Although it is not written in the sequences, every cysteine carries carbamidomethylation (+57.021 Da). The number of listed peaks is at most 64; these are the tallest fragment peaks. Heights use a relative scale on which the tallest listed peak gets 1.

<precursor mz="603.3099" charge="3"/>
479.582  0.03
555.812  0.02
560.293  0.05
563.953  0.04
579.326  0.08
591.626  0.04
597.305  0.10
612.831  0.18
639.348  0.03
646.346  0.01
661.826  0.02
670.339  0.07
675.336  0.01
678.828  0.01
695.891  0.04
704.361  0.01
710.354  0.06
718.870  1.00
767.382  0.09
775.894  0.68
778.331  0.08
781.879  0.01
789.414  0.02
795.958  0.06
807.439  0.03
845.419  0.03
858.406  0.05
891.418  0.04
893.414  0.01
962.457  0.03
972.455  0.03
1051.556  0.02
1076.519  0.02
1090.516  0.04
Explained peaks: [(579.326, "y5"), (807.439, "y7 +LD"), (555.812, "y9++ +FR"), (612.831, "y10++ +N"), (670.339, "y11++ +D"), (718.870, "y12++ +P"), (479.582, "y12+++"), (775.894, "y13++ +N"), (560.293, "y14+++ +K"), (661.826, "y11-NH3++"), (710.354, "y12-NH3++"), (767.382, "y13-NH3++"), (597.305, "parent-H2O+++")]
Matches:
#1 EKNPDNFRLDFAVSR - secure
Molecular formula: C79H122N24O25
Calculated monoisotopic mass: 1806.9013 Da
Mass error: +3.6 ppm
Backbone bonds with an ion: 8 of 14
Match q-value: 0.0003
Measured neutral mass: 1806.908 Da
Order taken from the database: F7-R8, L9-D10, F11-R15

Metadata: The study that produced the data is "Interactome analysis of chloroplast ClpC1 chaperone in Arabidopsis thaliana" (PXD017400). Species: Arabidopsis thaliana. Sample details: material: rosette leaf, StrepTactin affinity eluate. The enzyme used for digestion was trypsin. The mass spectrometer was Q Exactive.